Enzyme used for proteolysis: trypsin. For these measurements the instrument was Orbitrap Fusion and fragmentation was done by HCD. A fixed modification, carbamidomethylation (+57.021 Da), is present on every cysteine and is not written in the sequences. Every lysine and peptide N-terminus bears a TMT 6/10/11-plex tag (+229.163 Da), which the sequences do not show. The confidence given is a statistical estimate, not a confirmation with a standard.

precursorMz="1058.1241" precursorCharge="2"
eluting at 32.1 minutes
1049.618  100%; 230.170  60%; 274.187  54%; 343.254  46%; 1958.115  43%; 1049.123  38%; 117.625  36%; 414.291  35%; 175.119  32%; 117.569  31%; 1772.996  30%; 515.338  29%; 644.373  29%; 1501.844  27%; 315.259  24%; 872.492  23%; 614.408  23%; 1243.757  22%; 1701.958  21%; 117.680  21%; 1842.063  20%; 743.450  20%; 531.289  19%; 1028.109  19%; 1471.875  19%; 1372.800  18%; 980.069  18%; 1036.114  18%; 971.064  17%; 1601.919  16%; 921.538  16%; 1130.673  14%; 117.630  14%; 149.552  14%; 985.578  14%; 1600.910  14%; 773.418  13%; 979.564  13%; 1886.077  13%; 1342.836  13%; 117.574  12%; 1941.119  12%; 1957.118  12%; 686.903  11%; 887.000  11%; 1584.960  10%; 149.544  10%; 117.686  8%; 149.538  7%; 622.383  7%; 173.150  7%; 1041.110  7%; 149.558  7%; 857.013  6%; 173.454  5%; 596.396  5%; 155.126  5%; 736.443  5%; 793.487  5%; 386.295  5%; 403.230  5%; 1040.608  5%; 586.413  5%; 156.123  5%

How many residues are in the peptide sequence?
15 residues.

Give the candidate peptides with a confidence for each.
1. LATVEELKEIGAEVR [high]

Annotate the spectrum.
y1 at 175.119 | whole tag at 230.170 | y2 at 274.187 | a1 at 315.259 | b1 at 343.254 | a2 at 386.295 | y3 at 403.230 | b2 at 414.291 | b3 at 515.338 | y5 at 531.289 | a4 at 586.413 | b4-H2O at 596.396 | b4 at 614.408 | y9++ at 622.383 | y6 at 644.373 | y10++ at 686.903 | b9++ at 736.443 | b5 at 743.450 | y7 at 773.418 | b12++ at 857.013 | b6 at 872.492 | y14++ at 887.000 | b13++ at 921.538 | b14++ at 971.064 | b7 at 985.578 | prec-H2O++ at 1049.123 | prec-NH3++ at 1049.618 | y8 at 1130.673 | y9 at 1243.757 | b8 at 1342.836 | y10 at 1372.800 | b9 at 1471.875 | y11 at 1501.844 | b10 at 1584.960 | y12 at 1600.910 | y12 isotope at 1601.919 | y13 at 1701.958 | y14 at 1772.996 | b13 at 1842.063 | b14 at 1941.119

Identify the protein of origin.
Pyruvate dehydrogenase E1 component subunit alpha, testis-specific form, mitochondrial (PDHA2, P29803), residues 327 to 341.

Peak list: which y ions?
y1, y2, y3, y5, y6, y7, y8, y9, y10, y11, y12, y13 and y14.